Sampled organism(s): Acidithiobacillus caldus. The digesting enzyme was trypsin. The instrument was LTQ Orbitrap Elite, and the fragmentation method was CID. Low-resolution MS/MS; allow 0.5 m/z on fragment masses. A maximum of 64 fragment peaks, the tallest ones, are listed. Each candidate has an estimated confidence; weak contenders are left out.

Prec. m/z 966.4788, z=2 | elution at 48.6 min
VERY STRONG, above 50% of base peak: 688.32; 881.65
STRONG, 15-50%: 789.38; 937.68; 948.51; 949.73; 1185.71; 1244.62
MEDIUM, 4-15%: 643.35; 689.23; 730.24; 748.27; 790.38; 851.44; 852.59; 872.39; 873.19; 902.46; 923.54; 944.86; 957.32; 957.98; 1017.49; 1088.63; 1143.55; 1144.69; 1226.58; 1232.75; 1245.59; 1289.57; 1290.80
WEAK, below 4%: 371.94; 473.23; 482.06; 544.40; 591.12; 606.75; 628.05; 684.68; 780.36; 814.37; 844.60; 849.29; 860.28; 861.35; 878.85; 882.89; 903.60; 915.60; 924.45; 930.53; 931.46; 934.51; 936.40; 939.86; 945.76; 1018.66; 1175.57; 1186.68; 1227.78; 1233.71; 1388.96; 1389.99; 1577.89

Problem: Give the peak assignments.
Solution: 688.32 [y6]; 789.38 [y7]; 902.46 [y8]; 1017.49 [y9]; 1088.63 [y10]; 1175.57 [y11]; 1289.57 [y13]; 881.65 [y17^2]; 544.40 [b5]; 643.35 [b6]; 1143.55 [b12]; 1244.62 [b13]; 872.39 [y17-H2O^2]; 1226.58 [b13-H2O]; 689.23 [y6 13C]; 790.38 [y7 13C]; 903.60 [y8 13C]; 1018.66 [y9 13C]; 1144.69 [b12 13C]; 1227.78 [b13-H2O 13C]; 1245.59 [b13 13C]

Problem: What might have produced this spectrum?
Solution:
  AVPEFVGGSADLTPSNNTR - 99%